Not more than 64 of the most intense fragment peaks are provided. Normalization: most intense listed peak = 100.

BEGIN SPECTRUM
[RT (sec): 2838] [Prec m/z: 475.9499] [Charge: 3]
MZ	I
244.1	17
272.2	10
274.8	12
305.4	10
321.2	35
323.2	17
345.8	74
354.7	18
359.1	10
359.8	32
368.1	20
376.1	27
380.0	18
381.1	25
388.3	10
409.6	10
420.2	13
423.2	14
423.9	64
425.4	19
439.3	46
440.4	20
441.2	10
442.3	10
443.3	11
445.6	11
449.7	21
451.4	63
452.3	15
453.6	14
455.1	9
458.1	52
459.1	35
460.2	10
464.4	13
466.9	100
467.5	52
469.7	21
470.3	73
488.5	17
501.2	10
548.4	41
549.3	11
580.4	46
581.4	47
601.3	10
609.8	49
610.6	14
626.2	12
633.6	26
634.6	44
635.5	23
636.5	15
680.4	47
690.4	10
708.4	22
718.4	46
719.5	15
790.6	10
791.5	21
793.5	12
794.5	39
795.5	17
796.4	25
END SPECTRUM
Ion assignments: y1 +K(+304.21) = 451.4, b6++ = 488.5, y2 or b2 = 548.4, p-H2O+++ = 470.3, y1 isotope = 452.3
First choice: (+304.21)-WGTTQPK(+304.21)
Assignment confidence: toss-up, 50%

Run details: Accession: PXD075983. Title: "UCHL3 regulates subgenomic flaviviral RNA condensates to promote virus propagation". Sample from Homo sapiens. Conditions of this sample: strain: HEK293; material: streptavidin pulldown of cell lysate; extract: biotinylated proteins (BASU proximity labelling, streptavidin enrichment); mixed conditions: ZIKV sfRNA-BoxB or control RNA motif, Zika virus or mock infection. Proteolytic enzyme: trypsin. Fragmentation: CID; instrument: Q Exactive HF. Expect fragment mass errors of up to 0.5 m/z.